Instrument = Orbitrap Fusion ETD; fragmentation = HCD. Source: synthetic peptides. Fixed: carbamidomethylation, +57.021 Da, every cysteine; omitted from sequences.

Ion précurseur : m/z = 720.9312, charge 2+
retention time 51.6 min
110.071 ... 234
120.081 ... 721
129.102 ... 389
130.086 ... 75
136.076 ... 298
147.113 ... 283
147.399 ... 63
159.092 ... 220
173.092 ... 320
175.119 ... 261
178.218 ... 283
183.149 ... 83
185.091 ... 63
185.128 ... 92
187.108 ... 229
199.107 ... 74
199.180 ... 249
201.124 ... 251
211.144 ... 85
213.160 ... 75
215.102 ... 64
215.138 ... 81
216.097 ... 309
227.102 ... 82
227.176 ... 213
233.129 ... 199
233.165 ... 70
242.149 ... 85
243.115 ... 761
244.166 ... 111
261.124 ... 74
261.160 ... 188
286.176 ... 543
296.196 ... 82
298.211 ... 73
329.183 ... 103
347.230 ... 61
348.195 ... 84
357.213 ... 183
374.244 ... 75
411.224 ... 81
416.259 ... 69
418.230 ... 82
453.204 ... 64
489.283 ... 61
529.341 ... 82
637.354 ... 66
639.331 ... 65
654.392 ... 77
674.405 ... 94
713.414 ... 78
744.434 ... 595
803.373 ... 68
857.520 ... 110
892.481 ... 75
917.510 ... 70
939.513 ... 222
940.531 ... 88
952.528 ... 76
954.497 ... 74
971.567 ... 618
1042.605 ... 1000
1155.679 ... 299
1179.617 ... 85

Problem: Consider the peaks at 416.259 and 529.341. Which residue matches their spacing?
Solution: They sit 113.082 apart, and that matches leucine or isoleucine (L/I) (residue mass 113.084).

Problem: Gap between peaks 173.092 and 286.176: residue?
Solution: The gap is 113.084, which matches leucine or isoleucine (L/I), residue mass 113.084.

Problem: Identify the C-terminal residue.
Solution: R, that is, arginine.

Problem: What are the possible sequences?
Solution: TALIANLSQILQR (confidence 99%)

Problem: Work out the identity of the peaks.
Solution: 175.119 (y1) | 416.259 (y3) | 529.341 (y4) | 744.434 (y6) | 857.520 (y7) | 971.567 (y8) | 1042.605 (y9) | 1155.679 (y10) | 173.092 (b2) | 286.176 (b3) | 298.211 (internal ALI) | 329.183 (internal LSQ)

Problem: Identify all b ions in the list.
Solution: b2 and b3.